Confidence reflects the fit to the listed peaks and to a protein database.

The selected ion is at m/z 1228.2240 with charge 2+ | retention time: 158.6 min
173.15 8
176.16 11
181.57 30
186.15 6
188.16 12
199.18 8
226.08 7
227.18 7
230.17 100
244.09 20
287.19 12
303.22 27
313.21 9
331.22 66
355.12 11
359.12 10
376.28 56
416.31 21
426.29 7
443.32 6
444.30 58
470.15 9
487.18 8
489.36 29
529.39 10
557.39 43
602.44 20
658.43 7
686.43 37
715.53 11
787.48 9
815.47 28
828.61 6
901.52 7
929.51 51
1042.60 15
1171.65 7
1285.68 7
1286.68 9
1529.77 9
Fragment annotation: y1 = 376.28 | y2 = 489.36 | y3 = 602.44 | y4 = 715.53 | y5 = 828.61 | b1 = 331.22 | b2 = 444.30 | b3 = 557.39 | b4 = 686.43 | b5 = 815.47 | b6 = 929.51 | b7 = 1042.60 | b9 = 1285.68 | b2-H2O = 426.29 | a1 = 303.22 | a2 = 416.31 | a3 = 529.39 | a4 = 658.43 | a5 = 787.48 | a6 = 901.52 | int IL-CO = 199.18 | int EN-H2O = 226.08 | int IL = 227.18 | int EN = 244.09 | int DQD = 359.12 | int QDQD = 487.18 | cleaved tag = 230.17 | b9 M+1 = 1286.68
Call: (+229.16)-TILEENIQDQDVLLLIK(+229.16) - 0.99
Molecular formula: C105[13C]8H193N23[15N]2O34; Mass error: -0.7 ppm; Matched intensity: 84%; Bonds covered: 13 of 16; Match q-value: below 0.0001; Order not shown by the fragments: Q8-D9, Q10-V12

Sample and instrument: This one is from Mus musculus. Recorded for this sample: strain: C57BL/6J background; material: hippocampus; time: postnatal day 20; extract: total proteome (phospho-enrichment flow-through), high-pH reversed-phase fraction; tmt mix: 5 control and 5 Ndr1/2 double knockout hippocampi; fraction: high-pH fraction 4. Digested with trypsin. The spectra come from Orbitrap Eclipse, and fragmentation was by HCD.